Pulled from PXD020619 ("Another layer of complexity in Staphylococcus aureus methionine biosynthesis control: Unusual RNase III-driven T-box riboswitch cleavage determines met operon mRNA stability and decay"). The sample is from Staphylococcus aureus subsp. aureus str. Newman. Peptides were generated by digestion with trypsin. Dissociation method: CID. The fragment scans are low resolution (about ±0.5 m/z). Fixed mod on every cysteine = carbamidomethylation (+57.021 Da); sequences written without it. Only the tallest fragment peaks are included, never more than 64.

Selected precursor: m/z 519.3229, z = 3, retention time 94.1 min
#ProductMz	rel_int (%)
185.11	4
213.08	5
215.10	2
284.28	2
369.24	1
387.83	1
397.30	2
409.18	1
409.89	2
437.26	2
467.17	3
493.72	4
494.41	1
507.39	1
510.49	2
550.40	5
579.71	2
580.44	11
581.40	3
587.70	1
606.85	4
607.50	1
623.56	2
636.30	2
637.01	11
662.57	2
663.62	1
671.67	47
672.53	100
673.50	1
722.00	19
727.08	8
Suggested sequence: IVAILLDTK(+8.01)GPEIR(+10.01) (confidence 0.99)
Mods: a heavy SILAC label on K9 and a heavy SILAC label on R14 | Chemical formula: C58[13C]12H124N12[15N]6O20 | Explained intensity: 60% | Backbone bonds with an ion: 7 of 13 | Protein: Pyruvate kinase (pyk, Q99TG5) | Order not fixed by the main ion series: T8-R14
Annotated peaks: 213.08 is b2+, 409.89 is y7++, 467.17 is y8++, 510.49 is b5+, 580.44 is y10++, 637.01 is y11++, 672.53 is y12++, 722.00 is y13++